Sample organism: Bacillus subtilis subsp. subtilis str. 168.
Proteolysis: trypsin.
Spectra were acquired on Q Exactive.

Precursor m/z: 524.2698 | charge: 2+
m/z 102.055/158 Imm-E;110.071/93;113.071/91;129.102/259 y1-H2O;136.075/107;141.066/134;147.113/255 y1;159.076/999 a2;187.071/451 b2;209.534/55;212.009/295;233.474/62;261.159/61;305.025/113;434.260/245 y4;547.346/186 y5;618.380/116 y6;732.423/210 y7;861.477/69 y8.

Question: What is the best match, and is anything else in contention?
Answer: DAENALSSLK
Confidence in the match: near certain

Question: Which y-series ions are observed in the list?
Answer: y1, y4, y5, y6, y7 and y8.